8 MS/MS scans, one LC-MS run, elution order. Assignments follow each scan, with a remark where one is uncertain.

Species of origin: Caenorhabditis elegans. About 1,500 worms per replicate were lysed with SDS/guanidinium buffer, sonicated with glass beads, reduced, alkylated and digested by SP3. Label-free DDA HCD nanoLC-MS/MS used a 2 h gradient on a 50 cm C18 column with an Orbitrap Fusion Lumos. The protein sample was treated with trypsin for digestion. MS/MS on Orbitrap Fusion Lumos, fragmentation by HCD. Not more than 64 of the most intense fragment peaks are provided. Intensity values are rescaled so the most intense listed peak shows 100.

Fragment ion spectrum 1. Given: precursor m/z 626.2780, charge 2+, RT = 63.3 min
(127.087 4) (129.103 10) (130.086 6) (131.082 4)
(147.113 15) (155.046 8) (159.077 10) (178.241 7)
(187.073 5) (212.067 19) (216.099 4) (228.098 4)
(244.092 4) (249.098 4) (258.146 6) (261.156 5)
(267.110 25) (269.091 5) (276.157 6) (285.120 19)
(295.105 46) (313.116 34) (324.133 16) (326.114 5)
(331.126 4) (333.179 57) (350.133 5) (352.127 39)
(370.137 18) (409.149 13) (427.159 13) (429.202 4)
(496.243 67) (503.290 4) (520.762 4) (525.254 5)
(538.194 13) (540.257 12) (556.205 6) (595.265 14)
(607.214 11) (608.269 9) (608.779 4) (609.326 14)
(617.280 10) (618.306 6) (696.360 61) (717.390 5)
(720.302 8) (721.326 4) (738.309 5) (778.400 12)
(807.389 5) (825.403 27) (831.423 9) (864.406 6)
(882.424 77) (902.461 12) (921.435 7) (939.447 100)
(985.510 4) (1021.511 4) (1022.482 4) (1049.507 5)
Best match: GN[-17.0265]GTGGESIYGEK
Conf.: 70%
Alternatives: something unlisted (confidence 30%)
Assignments: y1-H2O = 129.10, y1-NH3 = 130.09, internal GT-CO = 131.08, y1 = 147.11, b2 = 155.05, internal GT = 159.08, internal GE = 187.07, b3 = 212.07, internal GTG = 216.10, y2-H2O = 258.15, y2 = 276.16, a4 = 285.12, b4-H2O = 295.11, b4 = 313.12, internal GGES = 331.13, y3 = 333.18, b5-H2O = 352.13, b5 = 370.14, b6-H2O = 409.15, b6 = 427.16, y4 = 496.24, b7-H2O = 538.19, y11-H2O++ = 540.26, b7 = 556.21, y5 = 609.33, precursor-H2O++ = 617.28, y6 = 696.36, b9-H2O = 738.31, y7-H2O = 807.39, y7 = 825.40, y8-H2O = 864.41, y8 = 882.42, y9-H2O = 921.44, y9 = 939.45, y10-H2O = 1022.48

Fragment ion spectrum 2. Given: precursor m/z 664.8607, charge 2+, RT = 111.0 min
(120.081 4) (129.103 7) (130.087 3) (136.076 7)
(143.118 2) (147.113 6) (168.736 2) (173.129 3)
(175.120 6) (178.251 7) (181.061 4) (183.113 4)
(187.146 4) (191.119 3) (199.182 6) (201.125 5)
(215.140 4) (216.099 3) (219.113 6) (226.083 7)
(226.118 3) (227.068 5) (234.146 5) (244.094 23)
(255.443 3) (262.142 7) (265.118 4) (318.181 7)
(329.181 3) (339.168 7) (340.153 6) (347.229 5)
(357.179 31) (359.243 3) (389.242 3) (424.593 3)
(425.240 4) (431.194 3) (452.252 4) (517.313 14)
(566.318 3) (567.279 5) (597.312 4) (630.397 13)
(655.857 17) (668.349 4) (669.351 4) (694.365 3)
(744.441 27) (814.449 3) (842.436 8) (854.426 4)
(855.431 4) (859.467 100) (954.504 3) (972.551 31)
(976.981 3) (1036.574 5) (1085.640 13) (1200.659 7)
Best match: QDLIN[+0.9840]NLGTIAR
Conf.: 95%
Modifications: deamidation on N5
Calculated monoisotopic mass: 1327.7096 Da
Intensity explained: 68%
Bond coverage: 9 of 11
From protein: Endoplasmin homolog (enpl-1, Q22235)
Assignments: y1 = 175.12, internal TI-CO = 187.15, internal TI = 215.14, a2 = 216.10, b2-H2O = 226.08, b2-NH3 = 227.07, b2 = 244.09, a3 = 329.18, b3-H2O = 339.17, b3-NH3 = 340.15, b3 = 357.18, y3 = 359.24, b4-H2O = 452.25, y5 = 517.31, b5-H2O = 567.28, y6 = 630.40, precursor-H2O++ = 655.86, y7 = 744.44, y8-NH3 = 842.44, y8 = 859.47, y9 = 972.55, y10 = 1085.64, y11 = 1200.66

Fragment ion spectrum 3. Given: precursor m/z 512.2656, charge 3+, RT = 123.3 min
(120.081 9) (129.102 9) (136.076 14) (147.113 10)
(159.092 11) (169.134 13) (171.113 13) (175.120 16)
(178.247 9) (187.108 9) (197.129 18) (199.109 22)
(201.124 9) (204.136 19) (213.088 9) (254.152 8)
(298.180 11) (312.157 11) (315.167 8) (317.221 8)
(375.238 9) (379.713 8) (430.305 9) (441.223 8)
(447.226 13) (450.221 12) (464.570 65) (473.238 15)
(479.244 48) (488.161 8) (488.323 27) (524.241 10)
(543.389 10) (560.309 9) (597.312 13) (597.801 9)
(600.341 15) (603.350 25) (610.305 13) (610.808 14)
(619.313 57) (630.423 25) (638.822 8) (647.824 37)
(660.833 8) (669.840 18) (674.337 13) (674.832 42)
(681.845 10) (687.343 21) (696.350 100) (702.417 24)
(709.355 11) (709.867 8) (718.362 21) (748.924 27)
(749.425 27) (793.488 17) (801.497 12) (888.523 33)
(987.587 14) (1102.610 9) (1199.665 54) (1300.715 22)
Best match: VPTPDVSVVDLTVR with a calcium ion in place of two protons (+37.947 Da) (unlocalised)
Conf.: 90%
Assignments: a2 = 169.13, y1 = 175.12, b2 = 197.13, b3 = 298.18, y3 = 375.24, y13+++ = 479.24, y4 = 488.32, y5 = 603.35, y11-H2O++ = 610.31, y11-NH3++ = 610.81, y11++ = 619.31, y12-H2O++ = 660.83, y12++ = 669.84, y6 = 702.42, y13-H2O++ = 709.36, y13++ = 718.36, y7 = 801.50, y8 = 888.52, y9 = 987.59

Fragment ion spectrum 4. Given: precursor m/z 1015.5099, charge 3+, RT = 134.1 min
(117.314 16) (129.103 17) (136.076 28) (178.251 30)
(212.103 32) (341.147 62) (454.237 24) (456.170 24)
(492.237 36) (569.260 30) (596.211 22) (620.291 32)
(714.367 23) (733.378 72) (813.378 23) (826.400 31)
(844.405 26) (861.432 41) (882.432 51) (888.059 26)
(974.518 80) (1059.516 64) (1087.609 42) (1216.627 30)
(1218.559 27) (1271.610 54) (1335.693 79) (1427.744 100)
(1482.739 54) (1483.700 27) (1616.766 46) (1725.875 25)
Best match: IEKDGGPETQYLAVDPNEIIQLQEESK selected as M+1
Conf.: 90%
Modifications: none
Calculated monoisotopic mass: 3042.5033 Da
Intensity explained: 57%
Bond coverage: 10 of 26
From protein: Delta(9)-fatty-acid desaturase fat-6 (fat-6, G5EGN2)
Assignments: y1-H2O = 129.10, imm(Y) = 136.08, internal PN = 212.10, internal PNE = 341.15, y4 = 492.24, y5 = 620.29, y12++ = 714.37, y6 = 733.38, b8 = 826.40, y7-NH3 = 844.41, y7 = 861.43, y8 = 974.52, y9 = 1087.61, y10 = 1216.63, b11 = 1218.56, y12 = 1427.74, b15 = 1616.77

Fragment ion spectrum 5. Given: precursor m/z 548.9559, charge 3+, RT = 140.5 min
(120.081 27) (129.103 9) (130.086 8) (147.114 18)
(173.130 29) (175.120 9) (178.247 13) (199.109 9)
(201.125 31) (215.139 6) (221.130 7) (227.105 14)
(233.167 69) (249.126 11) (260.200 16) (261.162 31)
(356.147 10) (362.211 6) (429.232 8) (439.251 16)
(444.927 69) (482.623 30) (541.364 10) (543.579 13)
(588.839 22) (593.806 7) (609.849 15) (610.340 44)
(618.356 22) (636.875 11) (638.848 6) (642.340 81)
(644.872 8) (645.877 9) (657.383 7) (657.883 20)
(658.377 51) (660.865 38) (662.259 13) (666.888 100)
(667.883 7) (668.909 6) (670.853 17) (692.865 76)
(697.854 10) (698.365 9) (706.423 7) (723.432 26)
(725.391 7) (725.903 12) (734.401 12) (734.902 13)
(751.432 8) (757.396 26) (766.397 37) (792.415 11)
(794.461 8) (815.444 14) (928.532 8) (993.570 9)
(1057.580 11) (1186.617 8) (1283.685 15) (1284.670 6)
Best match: no peptide assigned

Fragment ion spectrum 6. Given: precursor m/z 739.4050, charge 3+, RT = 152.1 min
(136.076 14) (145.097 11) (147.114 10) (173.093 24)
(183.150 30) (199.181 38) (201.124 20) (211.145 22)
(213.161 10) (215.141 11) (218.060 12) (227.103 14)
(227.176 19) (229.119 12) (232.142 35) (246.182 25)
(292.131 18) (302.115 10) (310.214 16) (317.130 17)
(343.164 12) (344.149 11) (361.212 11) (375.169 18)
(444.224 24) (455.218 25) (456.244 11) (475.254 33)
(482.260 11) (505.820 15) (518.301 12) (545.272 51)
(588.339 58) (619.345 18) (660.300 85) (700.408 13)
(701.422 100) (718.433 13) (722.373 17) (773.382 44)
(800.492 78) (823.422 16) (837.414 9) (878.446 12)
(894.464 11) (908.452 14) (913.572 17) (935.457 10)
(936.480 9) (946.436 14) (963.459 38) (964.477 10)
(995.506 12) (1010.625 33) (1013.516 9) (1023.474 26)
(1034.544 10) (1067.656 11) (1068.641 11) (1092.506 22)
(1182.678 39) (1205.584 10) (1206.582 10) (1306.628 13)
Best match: LIYQTVC[+57.0215]GVN[+0.9840]GPLVILNDVK
Conf.: 98%
Modifications: carbamidomethylation on C7 and deamidation on N10
Calculated monoisotopic mass: 2215.1922 Da
Intensity explained: 54%
Bond coverage: 16 of 19
From protein: V-type proton ATPase subunit B 1 (vha-12, Q19626)
Assignments: imm(Y) = 136.08, y1 = 147.11, internal PL-CO = 183.15, a2 = 199.18, internal TV = 201.12, internal PL = 211.15, internal LV = 213.16, internal C[+57.0215]G = 218.06, b2 = 227.18, y2 = 246.18, internal YQ = 292.13, internal PLV = 310.21, internal VC[+57.0215]G = 317.13, internal LND = 343.16, y3 = 361.21, y4 = 475.25, y9++ = 505.82, b4 = 518.30, y5 = 588.34, b5 = 619.35, b6-H2O = 700.41, y6 = 701.42, y7 = 800.49, b7 = 878.45, y8 = 913.57, b8 = 935.46, y18++ = 995.51, y9 = 1010.63, b9 = 1034.54, y10 = 1067.66, y11 = 1182.68, b11 = 1206.58

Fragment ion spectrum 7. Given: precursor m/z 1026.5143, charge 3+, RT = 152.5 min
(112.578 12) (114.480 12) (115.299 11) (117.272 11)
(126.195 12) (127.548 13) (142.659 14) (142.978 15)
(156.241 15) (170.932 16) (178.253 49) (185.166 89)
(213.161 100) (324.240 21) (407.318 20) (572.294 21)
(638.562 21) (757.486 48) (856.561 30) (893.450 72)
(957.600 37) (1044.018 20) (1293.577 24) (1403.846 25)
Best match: VLVDM[+15.9949]SMTQDHEVGDGTTSVTVLAAELLK selected as M+2
Conf.: 30%
Alternatives: VLVDMSM[+15.9949]TQDHEVGDGTTSVTVLAAELLK selected as M+2 (confidence 25%); something unlisted (confidence 45%)
Same sequence; the site is what is uncertain.
Assignments for the leading candidate: a2 = 185.17, b2 = 213.16, y7 = 757.49, y8 = 856.56, y9 = 957.60

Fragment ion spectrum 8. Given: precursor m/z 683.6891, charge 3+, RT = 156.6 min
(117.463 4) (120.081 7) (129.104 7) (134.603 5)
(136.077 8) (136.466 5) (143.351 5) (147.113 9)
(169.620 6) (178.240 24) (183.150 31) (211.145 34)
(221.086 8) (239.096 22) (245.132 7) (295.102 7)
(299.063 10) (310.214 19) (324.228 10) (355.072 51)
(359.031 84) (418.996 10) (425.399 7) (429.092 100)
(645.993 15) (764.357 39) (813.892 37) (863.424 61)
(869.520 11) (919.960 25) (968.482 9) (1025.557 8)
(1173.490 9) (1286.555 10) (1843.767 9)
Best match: LPIVVGALLDVDC[+57.0215]SEDAIK + a sodium ion in place of a proton (+21.982 Da) (site open)
Conf.: 40%
Alternatives: something unlisted (confidence 60%)
Assignments: y1-H2O = 129.10, y1 = 147.11, a2 = 183.15, b2 = 211.15, internal PIV = 310.21, b3 = 324.23, y18+++ = 645.99, y14++ = 764.36, y15++ = 813.89, y16++ = 863.42, y17++ = 919.96, y18++ = 968.48, y10 = 1173.49, y11 = 1286.56